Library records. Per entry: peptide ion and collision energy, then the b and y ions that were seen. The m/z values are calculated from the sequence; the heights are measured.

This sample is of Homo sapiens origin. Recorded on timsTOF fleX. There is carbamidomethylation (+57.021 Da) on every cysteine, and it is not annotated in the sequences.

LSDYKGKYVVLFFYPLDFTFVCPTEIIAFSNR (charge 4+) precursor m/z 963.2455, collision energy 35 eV
(479.214, 28) (b4)
(820.468, 10) (y7)
(862.458, 39) (b14++)
(901.451, 75) (y15++)
(949.510, 33) (y8)
(967.527, 100) (b16++)
(1025.040, 38) (b17++)
(1050.558, 10) (y9)
(1054.557, 35) (b9)
(1098.574, 39) (b18++)
(1145.564, 39) (y19++)
(1147.611, 44) (y10)
(1149.098, 63) (b19++)
(1153.625, 24) (b10)

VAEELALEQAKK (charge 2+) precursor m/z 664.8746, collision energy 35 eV
(900.551, 41) (y8)
(983.504, 24) (b9)
(1029.594, 100) (y9)
(1054.542, 41) (b10)
(1158.636, 68) (y10)

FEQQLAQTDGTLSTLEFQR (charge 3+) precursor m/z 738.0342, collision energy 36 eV
(793.420, 60) (y6)
(880.452, 100) (y7)
(946.463, 75) (b8)
(993.536, 19) (y8)
(1094.584, 53) (y9)
(1151.605, 45) (y10)

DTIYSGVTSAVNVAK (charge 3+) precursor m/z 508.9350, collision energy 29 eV
(598.320, 100) (y12++)
(688.399, 47) (y7)
(888.515, 21) (y9)
(924.431, 51) (b9)
(945.536, 81) (y10)
(1032.568, 57) (y11)

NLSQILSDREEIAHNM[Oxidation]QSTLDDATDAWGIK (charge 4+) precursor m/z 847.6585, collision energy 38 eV
(861.446, 67) (y8)
(934.452, 92) (b16++)
(976.473, 91) (y9)
(995.452, 100) (y18++)
(1091.500, 42) (y10)
(1092.521, 85) (b19++)
(1156.596, 95) (b10)
(1469.759, 36) (b13)

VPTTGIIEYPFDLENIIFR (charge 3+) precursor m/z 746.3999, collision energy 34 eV
(811.456, 79) (b8)
(891.477, 79) (y14++)
(904.525, 100) (y7)
(974.519, 66) (b9)
(1019.552, 82) (y8)

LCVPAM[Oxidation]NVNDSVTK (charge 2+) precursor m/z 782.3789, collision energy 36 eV
(876.442, 19) (y8)
(1015.470, 17) (b9)
(1023.478, 55) (y9)
(1094.515, 78) (y10)
(1191.567, 59) (y11)
(1290.636, 100) (y12)

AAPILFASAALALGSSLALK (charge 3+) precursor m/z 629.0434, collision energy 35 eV
(684.408, 83) (b7)
(771.440, 48) (b8)
(859.525, 54) (y9)
(913.514, 24) (b10)
(972.609, 22) (y10)
(1026.598, 22) (b11)
(1043.646, 22) (y11)
(1114.683, 100) (y12)